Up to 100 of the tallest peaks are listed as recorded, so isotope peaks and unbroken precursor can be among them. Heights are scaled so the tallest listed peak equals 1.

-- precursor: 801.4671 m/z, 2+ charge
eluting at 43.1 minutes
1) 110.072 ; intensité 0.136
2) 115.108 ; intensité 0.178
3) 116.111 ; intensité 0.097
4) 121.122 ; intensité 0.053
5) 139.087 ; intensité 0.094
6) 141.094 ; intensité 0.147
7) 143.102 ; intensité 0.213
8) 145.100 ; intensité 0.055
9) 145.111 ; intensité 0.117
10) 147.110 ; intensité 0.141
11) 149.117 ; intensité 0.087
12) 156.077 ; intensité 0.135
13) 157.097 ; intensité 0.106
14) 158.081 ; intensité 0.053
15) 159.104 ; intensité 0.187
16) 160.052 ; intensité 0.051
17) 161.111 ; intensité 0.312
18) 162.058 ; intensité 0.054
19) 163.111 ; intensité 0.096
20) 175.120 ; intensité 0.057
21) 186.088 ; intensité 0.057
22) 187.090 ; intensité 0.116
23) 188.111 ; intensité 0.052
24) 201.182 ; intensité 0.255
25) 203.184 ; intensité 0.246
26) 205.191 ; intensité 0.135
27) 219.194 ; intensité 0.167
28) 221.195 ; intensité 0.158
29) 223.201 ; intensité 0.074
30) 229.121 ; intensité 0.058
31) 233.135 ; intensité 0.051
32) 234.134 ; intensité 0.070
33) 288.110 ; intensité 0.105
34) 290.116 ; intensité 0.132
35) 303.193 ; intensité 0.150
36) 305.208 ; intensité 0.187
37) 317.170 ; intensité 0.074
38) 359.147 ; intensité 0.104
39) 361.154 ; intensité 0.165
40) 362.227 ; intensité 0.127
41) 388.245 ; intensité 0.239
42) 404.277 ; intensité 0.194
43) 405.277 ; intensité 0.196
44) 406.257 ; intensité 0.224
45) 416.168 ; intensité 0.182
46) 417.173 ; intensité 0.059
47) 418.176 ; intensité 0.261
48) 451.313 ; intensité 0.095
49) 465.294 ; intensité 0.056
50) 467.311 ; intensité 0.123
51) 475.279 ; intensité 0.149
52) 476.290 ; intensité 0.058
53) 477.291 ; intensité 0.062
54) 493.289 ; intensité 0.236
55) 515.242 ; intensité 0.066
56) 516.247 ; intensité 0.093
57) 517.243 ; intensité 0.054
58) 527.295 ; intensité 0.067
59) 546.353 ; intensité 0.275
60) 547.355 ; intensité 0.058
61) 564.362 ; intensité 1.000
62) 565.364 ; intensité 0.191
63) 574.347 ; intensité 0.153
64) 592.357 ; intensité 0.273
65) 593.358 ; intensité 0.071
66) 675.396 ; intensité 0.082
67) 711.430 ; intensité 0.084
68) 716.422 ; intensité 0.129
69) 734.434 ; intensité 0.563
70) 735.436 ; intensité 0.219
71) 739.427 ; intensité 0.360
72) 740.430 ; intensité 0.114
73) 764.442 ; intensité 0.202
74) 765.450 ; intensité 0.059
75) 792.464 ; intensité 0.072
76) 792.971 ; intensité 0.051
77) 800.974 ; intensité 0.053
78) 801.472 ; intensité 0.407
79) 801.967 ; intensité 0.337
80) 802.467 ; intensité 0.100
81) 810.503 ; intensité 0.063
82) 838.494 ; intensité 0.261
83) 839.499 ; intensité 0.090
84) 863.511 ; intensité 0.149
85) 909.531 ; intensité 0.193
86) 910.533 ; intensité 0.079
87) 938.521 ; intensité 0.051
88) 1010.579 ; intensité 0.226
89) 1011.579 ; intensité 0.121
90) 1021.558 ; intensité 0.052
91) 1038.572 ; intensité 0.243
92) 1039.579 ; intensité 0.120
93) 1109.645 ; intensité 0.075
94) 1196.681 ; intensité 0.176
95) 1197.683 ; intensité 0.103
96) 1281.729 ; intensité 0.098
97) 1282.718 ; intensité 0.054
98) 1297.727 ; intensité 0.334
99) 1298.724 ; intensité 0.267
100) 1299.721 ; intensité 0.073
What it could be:
* [iTRAQ8plex]-TSVFVAEP[Oxidation]K[iTRAQ8plex], 0.75
* none of these, 0.25
Matched peaks:
- tag reporter, 115.108
- tag reporter, 116.111
- tag reporter, 121.122
- b1, 406.257
- y1, 451.313
- a2, 465.294
- b2-18, 475.279
- b2, 493.289
- y2-18, 546.353
- y2-18 isotope, 547.355
- y2, 564.362
- y2 isotope, 565.364
- b3-18, 574.347
- b3, 592.357
- b3 isotope, 593.358
- y3-18, 675.396
- a4, 711.430
- b4, 739.427
- b4 isotope, 740.430
- y4, 764.442
- y4 isotope, 765.450
- prec-18^2+, 792.464
- prec-18^2+ isotope, 792.971
- prec^2+, 801.472
- prec^2+ isotope, 801.967
- prec^2+ 2nd isotope, 802.467
- a5, 810.503
- b5, 838.494
- b5 isotope, 839.499
- y5, 863.511
- b6, 909.531
- b6 isotope, 910.533
- y6, 1010.579
- y6 isotope, 1011.579
- b7, 1038.572
- b7 isotope, 1039.579
- y7, 1109.645
- y8, 1196.681
- y8 isotope, 1197.683

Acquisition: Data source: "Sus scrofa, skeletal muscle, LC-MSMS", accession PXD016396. Species of origin: Sus scrofa domesticus. Conditions of this sample: run type: fraction series; strain: Duroc x Landrace x Large White crossbred; material: longissimus dorsi skeletal muscle; multiplexed diets: control (1.31% lysine), lysine deficiency (0.83% lysine), lysine rescue, pooled reference; fraction: 12. For digestion, trypsin was used. Fragmentation was carried out by HCD, with Orbitrap Fusion as the instrument.